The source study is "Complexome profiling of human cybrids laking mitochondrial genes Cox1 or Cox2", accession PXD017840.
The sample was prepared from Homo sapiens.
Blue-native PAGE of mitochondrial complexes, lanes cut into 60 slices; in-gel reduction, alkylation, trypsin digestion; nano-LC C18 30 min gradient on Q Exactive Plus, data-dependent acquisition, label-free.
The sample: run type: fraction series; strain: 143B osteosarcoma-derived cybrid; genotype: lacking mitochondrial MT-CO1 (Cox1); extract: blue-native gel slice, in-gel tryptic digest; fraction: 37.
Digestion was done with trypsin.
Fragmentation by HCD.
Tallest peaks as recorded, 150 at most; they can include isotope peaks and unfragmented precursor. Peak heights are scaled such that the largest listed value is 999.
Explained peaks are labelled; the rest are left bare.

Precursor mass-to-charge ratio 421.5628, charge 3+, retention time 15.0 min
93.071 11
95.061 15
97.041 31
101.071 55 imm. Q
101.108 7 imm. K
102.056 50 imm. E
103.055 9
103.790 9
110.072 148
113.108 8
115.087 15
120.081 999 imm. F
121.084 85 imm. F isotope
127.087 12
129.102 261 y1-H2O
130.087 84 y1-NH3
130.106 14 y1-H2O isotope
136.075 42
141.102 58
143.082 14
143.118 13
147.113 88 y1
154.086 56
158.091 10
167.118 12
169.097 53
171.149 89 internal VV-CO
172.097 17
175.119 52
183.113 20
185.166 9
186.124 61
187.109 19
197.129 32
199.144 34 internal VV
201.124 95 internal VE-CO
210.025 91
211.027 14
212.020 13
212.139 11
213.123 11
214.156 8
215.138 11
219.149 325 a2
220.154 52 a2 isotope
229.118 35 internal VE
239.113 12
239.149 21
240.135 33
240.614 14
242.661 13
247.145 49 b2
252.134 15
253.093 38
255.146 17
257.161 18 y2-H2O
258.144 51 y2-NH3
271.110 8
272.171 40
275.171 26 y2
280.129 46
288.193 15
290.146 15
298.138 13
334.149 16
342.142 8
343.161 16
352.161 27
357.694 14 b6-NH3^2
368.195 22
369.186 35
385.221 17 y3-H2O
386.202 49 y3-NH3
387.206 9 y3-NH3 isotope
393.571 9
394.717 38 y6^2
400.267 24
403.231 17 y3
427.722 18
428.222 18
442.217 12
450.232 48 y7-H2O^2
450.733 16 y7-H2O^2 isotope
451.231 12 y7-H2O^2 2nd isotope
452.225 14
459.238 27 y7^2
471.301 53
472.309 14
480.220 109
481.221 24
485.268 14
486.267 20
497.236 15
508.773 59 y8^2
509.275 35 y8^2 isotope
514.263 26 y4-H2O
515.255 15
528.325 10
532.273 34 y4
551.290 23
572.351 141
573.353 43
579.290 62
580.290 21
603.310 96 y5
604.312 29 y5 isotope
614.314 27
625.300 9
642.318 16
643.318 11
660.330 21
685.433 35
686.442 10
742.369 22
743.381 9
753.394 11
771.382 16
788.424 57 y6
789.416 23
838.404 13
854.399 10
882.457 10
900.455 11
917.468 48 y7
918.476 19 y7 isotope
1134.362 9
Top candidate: FVVEK[Carbamidomethyl]AEQQK (0.70)